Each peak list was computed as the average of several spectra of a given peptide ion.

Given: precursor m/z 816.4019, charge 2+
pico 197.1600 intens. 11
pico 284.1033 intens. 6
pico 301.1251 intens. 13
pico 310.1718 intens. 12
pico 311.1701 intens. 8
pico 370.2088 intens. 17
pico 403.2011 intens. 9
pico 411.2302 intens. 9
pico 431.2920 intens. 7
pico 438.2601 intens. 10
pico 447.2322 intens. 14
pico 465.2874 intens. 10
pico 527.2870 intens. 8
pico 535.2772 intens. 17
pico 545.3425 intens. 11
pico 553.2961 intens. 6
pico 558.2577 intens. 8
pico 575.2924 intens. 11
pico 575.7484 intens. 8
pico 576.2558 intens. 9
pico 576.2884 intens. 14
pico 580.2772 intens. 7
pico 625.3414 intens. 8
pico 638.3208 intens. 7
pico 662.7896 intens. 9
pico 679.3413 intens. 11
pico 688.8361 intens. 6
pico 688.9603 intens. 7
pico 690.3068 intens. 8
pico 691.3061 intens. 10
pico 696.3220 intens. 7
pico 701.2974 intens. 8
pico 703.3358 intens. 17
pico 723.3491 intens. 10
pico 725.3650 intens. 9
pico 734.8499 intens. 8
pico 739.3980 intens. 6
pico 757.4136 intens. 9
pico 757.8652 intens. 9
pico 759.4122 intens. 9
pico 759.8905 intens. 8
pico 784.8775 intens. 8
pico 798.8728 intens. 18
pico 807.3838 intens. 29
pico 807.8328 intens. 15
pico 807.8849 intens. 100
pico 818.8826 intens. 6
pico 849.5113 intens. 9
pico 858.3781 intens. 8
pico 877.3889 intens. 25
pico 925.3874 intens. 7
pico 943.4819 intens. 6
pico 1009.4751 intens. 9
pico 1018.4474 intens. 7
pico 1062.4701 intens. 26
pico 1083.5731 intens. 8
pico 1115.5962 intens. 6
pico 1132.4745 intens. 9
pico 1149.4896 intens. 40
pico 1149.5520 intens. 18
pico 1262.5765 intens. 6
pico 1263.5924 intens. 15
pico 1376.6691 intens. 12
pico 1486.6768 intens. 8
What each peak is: {"y2 +YK": 310.1718, "y3 +H": 447.2322, "y4 +Q": 575.2924, "y5 +D": 690.3068, "y7 +WW": 1062.4701, "y8 +S": 1149.4896, "y9 +L": 1262.5765, "b3 +QQL": 370.2088, "y4-NH3": 558.2577, "y6-H2O": 858.3781, "y8-NH3": 1132.4745, "y10-H2O++": 679.3413, "y11-NH3": 1486.6768, "b4-H2O": 465.2874, "b5-NH3": 553.2961, "b6-NH3": 739.3980, "b11-NH3++": 734.8499, "parent-H2O++": 807.3838, "parent-NH3++": 807.8849, "int(HY)": 301.1251}
Interpretation: QQLLSWWDQHYK (prob. 99%)
Mods: none
Molecular formula: C77H106N20O20
Theoretical neutral mass: 1630.7892 Da
Explained intensity: 45%
Cleavages seen: 7 of 11
Order taken from the database: Q1-L3, Y11-K12

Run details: The origin of the sample is Zea mays. How were the ions fragmented? By CID.